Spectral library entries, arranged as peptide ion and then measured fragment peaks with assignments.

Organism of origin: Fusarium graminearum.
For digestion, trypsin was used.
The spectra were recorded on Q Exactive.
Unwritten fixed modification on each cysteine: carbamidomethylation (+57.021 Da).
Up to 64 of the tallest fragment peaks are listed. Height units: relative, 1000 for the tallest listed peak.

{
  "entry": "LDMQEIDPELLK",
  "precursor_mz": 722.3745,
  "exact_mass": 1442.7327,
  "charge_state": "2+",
  "ms2": {"101.072": [114, "immonium Q"], "104.054": [493, "immonium M"], "110.072": 56, "120.081": 86, "129.103": [140, "y1-H2O"], "130.087": [91, "y1-NH3"], "136.076": 116, "147.113": [149, "y1"], "149.075": 121, "159.092": 102, "170.060": 39, "171.077": 48, "173.129": 57, "175.118": 38, "183.113": 87, "199.108": [38, "int PE-CO"], "200.139": 35, "201.124": [181, "a2"], "214.119": 40, "219.081": [98, "int DM-CO"], "227.103": [154, "int PE"], "229.119": [385, "b2"], "230.117": 36, "241.082": 35, "243.082": 42, "247.076": [64, "int DM"], "251.151": 64, "258.109": [104, "int QE"], "260.107": [233, "int MQ"], "260.197": [117, "y2"], "266.151": 33, "284.104": 50, "301.130": 41, "340.187": [207, "int PEL"], "342.129": [77, "int DPE"], "354.166": 36, "360.160": [60, "b3"], "373.282": [129, "y3"], "375.134": [55, "int DMQ"], "377.185": 64, "389.149": [89, "int MQE"], "425.281": 36, "453.274": [85, "int PELL"], "455.215": [102, "int EIDP"], "468.210": 38, "469.200": 32, "488.219": [34, "b4"], "504.176": [67, "int DMQE"], "533.794": [65, "y9-H2O²⁺"], "566.245": 37, "568.299": 87, "599.378": [1000, "y5"], "617.262": [70, "b5"], "697.345": 59, "714.405": [263, "y6"], "792.396": 34, "810.434": 38, "827.491": [263, "y7"], "938.520": [66, "y8-H2O"], "956.535": [336, "y8"], "1067.566": [141, "y9-NH3"], "1084.591": [85, "y9"], "1215.644": 41, "1330.649": [41, "y11"]}
}
Assignment confidence: 99%

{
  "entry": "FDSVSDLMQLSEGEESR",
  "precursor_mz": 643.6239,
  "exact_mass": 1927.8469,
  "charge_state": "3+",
  "ms2": {"147.113": 31, "158.093": [26, "y1-NH3"], "159.113": [52, "int SV-CO"], "175.120": [59, "y1"], "187.108": [35, "int SV"], "189.088": [37, "int SE-CO"], "191.046": 90, "197.129": 32, "199.072": [26, "int SE-H2O"], "201.124": [33, "int LS"], "203.067": [27, "int DS"], "209.056": 163, "214.155": 27, "217.082": [41, "int SE"], "217.098": 56, "235.108": [91, "a2"], "245.126": [36, "y2-NH3"], "260.107": [90, "int MQ"], "262.151": [191, "y2"], "263.103": [141, "b2"], "284.125": 38, "316.114": [26, "int EGE"], "316.151": [87, "int SDL"], "332.125": [123, "b3-H2O"], "350.135": [87, "b3"], "371.157": 49, "373.190": [43, "int LMQ"], "389.169": [39, "int DSVS"], "391.197": [101, "y3"], "393.250": 32, "403.195": 48, "431.193": [57, "b4-H2O"], "447.193": [32, "int SDLM"], "484.241": 67, "508.738": [63, "y9-H2O²⁺"], "520.236": [62, "y4"], "522.297": 30, "560.235": [36, "y5-NH3"], "577.259": [615, "y5"], "599.268": 30, "615.242": 27, "617.276": 26, "633.252": [52, "b6-H2O"], "651.264": [96, "b6"], "688.287": [75, "y6-H2O"], "689.280": [42, "y6-NH3"], "706.302": [350, "y6"], "719.327": 26, "736.352": [33, "a7"], "746.334": [92, "b7-H2O"], "764.347": [134, "b7"], "775.324": [65, "y7-H2O"], "776.316": 34, "793.334": [1000, "y7"], "877.377": [29, "b8-H2O"], "888.410": [44, "y8-H2O"], "895.389": [41, "b8"], "906.418": [466, "y8"], "964.516": 29, "1016.467": [43, "y9-H2O"], "1017.454": [120, "y9-NH3"], "1034.476": [177, "y9"], "1077.602": 34, "1165.520": [64, "y10"]}
}
Assignment confidence: 99%

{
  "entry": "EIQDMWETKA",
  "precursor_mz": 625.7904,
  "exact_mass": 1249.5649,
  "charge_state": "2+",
  "ms2": {"101.072": [500, "immonium Q"], "102.056": [85, "a1"], "104.054": [86, "immonium M"], "110.072": 49, "120.081": 107, "129.066": 227, "129.103": 859, "136.076": 70, "147.113": 35, "159.092": [352, "immonium W"], "170.118": 50, "175.119": 52, "181.061": 36, "185.165": 120, "187.088": 37, "197.129": 744, "199.072": 42, "201.124": [98, "y2-NH3"], "212.140": [73, "int TK-H2O"], "213.160": 39, "214.156": [50, "int IQ-CO"], "215.140": [1000, "a2"], "216.098": [59, "int QD-CO"], "218.151": [331, "y2"], "225.123": [264, "b2-H2O"], "226.083": 52, "227.067": 64, "230.150": [310, "int TK"], "242.151": [90, "int IQ"], "243.133": [94, "b2"], "244.094": [243, "int QD"], "299.104": 37, "316.130": [168, "int WE"], "318.128": [49, "int MW"], "319.199": [377, "y3"], "323.174": 34, "325.186": 41, "341.183": [38, "int ETK-H2O"], "341.218": 37, "353.183": [207, "b3-H2O"], "359.192": [55, "int ETK"], "375.132": [86, "int QDM"], "417.180": [88, "int WET"], "422.205": 56, "430.231": [190, "y4-H2O"], "433.155": [77, "int DMW"], "447.171": [65, "int MWE"], "448.241": [208, "y4"], "451.183": 69, "468.210": [465, "b4-H2O"], "486.220": [51, "b4"], "495.720": [81, "y8-H2O²⁺"], "516.192": 68, "544.188": 116, "562.199": [53, "int DMWE"], "634.321": [260, "y5"], "673.235": 56, "765.364": [148, "y6"], "785.334": [35, "b6-H2O"], "821.416": 80, "880.388": [188, "y7"], "990.437": [45, "y8-H2O"], "991.423": [127, "y8-NH3"], "1008.448": [136, "y8"]}
}
Assignment confidence: 99%